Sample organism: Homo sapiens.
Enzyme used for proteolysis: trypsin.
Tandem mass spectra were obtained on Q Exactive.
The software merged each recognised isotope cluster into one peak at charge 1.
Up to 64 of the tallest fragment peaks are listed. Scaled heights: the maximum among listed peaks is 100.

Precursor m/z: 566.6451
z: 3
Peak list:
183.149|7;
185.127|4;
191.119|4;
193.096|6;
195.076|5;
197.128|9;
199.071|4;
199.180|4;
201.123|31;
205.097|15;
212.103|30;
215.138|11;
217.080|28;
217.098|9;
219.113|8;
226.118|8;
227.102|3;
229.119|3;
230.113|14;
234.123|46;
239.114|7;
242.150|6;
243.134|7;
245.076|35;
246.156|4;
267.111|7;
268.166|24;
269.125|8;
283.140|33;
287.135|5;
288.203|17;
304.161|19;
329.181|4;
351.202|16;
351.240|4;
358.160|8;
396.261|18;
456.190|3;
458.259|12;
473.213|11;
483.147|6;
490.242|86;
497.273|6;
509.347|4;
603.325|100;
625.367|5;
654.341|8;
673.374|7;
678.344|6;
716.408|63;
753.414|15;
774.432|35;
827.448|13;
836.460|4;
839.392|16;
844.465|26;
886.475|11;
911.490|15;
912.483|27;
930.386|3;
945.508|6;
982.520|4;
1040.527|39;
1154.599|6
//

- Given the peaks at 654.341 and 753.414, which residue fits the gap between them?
  Between the peaks lies a gap of 99.073, matching valine (V), for which the residue mass is 99.068.

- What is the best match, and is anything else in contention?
  DELKPAVTQLLWER
Probability: 99%
Next best: none

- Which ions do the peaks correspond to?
  201.123  int VT
212.103  int TQ-H2O
215.138  int EL-CO
217.080  a(2)+
230.113  int TQ
242.150  int QL
243.134  int EL
245.076  b(2)+
268.166  int PAV
287.135  y(2)-NH3+
304.161  y(2)+
329.181  int VTQ
358.160  b(3)+
396.261  int KPAV
473.213  y(3)-NH3+
490.242  y(3)+
497.273  int PAVTQ
603.325  y(4)+
654.341  b(6)+
716.408  y(5)+
753.414  b(7)+
827.448  y(6)-NH3+
844.465  y(6)+
945.508  y(7)+
982.520  b(9)+

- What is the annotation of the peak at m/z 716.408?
  m/z: 716.408 | Ion: y(5)+ | Description: the last 5 residues (LLWER), charge 1+

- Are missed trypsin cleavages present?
  No, none.